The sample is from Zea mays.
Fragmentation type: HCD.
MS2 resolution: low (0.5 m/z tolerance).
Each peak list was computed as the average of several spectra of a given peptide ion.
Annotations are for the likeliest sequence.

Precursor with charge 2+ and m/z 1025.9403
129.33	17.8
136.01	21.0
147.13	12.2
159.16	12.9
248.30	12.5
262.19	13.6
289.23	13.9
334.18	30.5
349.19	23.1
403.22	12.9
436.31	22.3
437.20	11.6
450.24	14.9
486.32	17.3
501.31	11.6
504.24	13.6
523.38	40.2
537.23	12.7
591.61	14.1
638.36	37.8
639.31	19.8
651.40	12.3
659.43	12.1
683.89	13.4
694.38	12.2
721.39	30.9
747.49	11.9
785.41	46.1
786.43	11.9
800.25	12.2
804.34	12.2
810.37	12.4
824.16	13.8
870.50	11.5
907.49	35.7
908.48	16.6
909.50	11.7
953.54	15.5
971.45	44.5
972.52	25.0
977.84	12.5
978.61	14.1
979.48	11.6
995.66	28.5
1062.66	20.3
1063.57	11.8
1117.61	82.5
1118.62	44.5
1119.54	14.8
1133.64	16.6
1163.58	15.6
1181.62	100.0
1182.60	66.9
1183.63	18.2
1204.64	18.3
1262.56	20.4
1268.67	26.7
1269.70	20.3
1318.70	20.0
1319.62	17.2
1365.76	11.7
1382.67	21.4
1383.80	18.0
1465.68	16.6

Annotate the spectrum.
mz,ion
1181.62,y10
1182.60,y10 isotope
785.41,y7
971.45,y8
523.38,y5
638.36,y6
334.18,b3
1268.67,y11
972.52,y8 isotope
349.19,y3
436.31,y4
1382.67,y12
1269.70,y11 isotope
639.31,y6 isotope
1383.80,y12 isotope
1163.58,y10-H2O
953.54,y8-H2O
591.61,y10 2+
504.24,b5-H2O
403.22,b4-H2O
248.30,y2
651.40,b6-H2O
147.13,y1
786.43,y7 isotope
870.50,b8

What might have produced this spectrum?
  DAFSTM[+15.9949]NSPLWM[+15.9949]DSSTTK (secure)

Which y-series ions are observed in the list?
y1, y2, y3, y4, y5, y6, y7, y8, y10, y11 and y12.